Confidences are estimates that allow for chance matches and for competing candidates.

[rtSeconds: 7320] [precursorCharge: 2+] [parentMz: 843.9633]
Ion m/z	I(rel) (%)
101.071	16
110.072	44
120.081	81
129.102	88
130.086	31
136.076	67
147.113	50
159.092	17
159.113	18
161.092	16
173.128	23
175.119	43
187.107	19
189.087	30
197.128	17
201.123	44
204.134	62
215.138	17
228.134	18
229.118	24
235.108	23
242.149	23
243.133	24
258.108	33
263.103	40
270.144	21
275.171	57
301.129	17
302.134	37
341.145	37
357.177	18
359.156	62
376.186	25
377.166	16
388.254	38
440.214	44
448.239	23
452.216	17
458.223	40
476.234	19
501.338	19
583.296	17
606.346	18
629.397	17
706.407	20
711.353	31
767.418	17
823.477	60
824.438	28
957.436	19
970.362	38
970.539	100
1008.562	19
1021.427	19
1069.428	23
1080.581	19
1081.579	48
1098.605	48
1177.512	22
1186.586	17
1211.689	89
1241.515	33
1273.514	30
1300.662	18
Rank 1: TSSTVIQFGHQILAGK
Estimated confidence: 99%
Not ruled out: none in contention
PTMs: none; Elemental formula: C75H123N21O23; Theoretical neutral mass: 1685.9101 Da; Precursor error: +1.2 ppm; Matched intensity: 59%; Cleavages seen: 13 of 15; Measured neutral mass: 1685.912 Da; Order taken from the database: T1-S2, G9-H10
Labelled peaks: {"immonium Q": 101.071, "immonium H": 110.072, "immonium F": 120.081, "y1-H2O": 129.102, "y1-NH3": 130.086, "y1": 147.113, "a2": 161.092, "int TV-CO": 173.128, "y2-NH3": 187.107, "b2": 189.087, "int TV": 201.123, "y2": 204.134, "int IQ": 242.149, "b3-H2O": 258.108, "y3": 275.171, "b4-H2O": 359.156, "b4": 377.166, "y4": 388.254, "a5": 448.239, "b5-H2O": 458.223, "b5": 476.234, "y5": 501.338, "y11++": 606.346, "y6": 629.397, "y13++": 706.407, "y8": 823.477, "y9": 970.539, "y10-NH3": 1081.579, "y10": 1098.605, "b11": 1186.586, "y11": 1211.689}

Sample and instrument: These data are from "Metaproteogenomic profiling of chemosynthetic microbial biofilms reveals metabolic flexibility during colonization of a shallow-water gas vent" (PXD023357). The sample: organism: microbial mat metagenome (Epsilon- and Gammaproteobacteria); material: filamentous microbial biofilm; setting: shallow-water marine gas vent, about 3 m depth; extract: total protein, Laemmli buffer and urea, in-gel trypsin digest; method: label-free nanoLC-MS/MS, C18, Q Exactive HF, data-dependent acquisition. For digestion, trypsin was used.